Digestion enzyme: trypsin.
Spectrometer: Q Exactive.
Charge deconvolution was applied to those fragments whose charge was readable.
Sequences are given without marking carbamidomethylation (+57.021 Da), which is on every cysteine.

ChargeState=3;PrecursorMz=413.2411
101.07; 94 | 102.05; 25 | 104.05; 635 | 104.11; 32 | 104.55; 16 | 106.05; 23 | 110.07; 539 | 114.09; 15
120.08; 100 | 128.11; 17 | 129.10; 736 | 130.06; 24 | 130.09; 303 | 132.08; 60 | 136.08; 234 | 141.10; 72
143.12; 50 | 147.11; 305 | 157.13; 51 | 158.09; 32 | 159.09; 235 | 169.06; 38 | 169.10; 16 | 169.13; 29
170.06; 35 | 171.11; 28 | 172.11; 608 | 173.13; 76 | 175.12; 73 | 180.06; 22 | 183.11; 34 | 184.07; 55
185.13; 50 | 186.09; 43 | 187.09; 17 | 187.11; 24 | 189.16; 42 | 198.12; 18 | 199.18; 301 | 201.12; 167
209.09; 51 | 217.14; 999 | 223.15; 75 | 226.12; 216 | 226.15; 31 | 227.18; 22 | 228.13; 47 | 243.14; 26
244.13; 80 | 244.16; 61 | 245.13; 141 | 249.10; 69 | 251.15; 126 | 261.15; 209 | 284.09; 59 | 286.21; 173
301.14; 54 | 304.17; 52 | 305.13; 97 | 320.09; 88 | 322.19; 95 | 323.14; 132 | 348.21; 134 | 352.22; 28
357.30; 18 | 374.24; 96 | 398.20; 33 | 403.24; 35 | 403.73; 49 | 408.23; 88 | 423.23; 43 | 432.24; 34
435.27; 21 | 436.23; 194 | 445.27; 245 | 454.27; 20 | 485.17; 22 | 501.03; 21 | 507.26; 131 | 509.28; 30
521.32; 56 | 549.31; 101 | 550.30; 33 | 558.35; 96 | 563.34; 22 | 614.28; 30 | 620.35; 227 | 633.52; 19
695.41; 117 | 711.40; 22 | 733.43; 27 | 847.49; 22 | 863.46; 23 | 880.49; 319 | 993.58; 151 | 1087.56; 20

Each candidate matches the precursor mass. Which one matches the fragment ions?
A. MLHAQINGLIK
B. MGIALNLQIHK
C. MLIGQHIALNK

Chosen: C (MLIGQHIALNK). Ion matches (b and y): 3 for A, 1 for B and 10 for C.

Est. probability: 99%
Fragment assignments: immonium Q 101.07; immonium M 104.05; immonium H 110.07; y1-18 129.10; y1-17 130.09; internal IG-28 143.12; y1 147.11; internal IA-28 157.13; internal GQ-28 158.09; internal IG 171.11; internal IA 185.13; internal GQ 186.09; internal LI-28 199.18; a2 217.14; internal HI-28 223.15; internal LI 227.18; internal LN 228.13; y2-18 243.14; y2-17 244.13; b2 245.13; internal HI 251.15; y2 261.15; internal HIA 322.19; internal GQH 323.14; y6^2+ 348.21; y3 374.24; y7-17^2+ 403.73; y8-17^2+ 432.24; internal HIAL 435.27; internal IGQH 436.23; y4 445.27; y5 558.35; y6 695.41; y8-17 863.46; y8 880.49; y9 993.58